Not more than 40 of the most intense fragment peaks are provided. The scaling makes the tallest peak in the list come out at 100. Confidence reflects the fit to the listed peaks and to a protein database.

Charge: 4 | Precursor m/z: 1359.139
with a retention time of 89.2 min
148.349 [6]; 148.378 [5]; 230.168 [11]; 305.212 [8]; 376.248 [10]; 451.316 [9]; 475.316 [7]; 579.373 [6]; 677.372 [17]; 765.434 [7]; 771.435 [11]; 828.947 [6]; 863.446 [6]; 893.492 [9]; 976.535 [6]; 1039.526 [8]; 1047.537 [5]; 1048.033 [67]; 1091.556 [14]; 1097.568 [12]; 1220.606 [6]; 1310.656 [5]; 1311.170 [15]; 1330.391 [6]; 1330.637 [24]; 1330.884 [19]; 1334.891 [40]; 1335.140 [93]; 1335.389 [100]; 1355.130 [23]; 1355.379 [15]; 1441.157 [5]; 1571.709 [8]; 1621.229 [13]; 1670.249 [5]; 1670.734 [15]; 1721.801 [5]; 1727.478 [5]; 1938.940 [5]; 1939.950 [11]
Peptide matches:
1. [TMTpro]-AVSDWIDEQEK[TMTpro]GSSEQAES[Phospho]DNMDVPPEDDSK[TMTpro]EGAGEQK[TMTpro] (35%)
2. [TMTpro]-AVSDWIDEQEK[TMTpro]GS[Phospho]SEQAESDNMDVPPEDDSK[TMTpro]EGAGEQK[TMTpro] (30%)
3. [TMTpro]-AVSDWIDEQEK[TMTpro]GSS[Phospho]EQAESDNMDVPPEDDSK[TMTpro]EGAGEQK[TMTpro] (30%)
These differ only in where the modification sits.
Protein match: Interleukin enhancer-binding factor 3 (ILF3, Q12906)
Protein positions: 44-81
Taxon: Homo sapiens
Measured neutral mass: 5432.527 Da
Peak assignments for the first candidate:
  305.212 intact tag
  376.248 b1
  451.316 y1
  475.316 b2
  579.373 y2
  677.372 b4
  765.434 y4
  771.435 y9^2
  828.947 y10^2
  863.446 b5
  893.492 y6
  976.535 b6
  1039.526 y14-17^2
  1048.033 y14^2
  1091.556 b7
  1097.568 y15^2
  1220.606 b8
  1330.637 b9-18
  1335.140 y19^2
  1571.709 b23-98^2
  1621.229 b24-98^2

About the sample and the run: The study covers Homo sapiens and Bos taurus. The sample: strain: Expi293; material: cell line tryptic peptides; treatment: pooled quench conditions; extract: phosphopeptide enriched (Zr IMAC); pooled channels: Tris, hydroxylamine, methylamine quench. The enzyme used for digestion was trypsin. Which instrument and fragmentation? Orbitrap Ascend and HCD.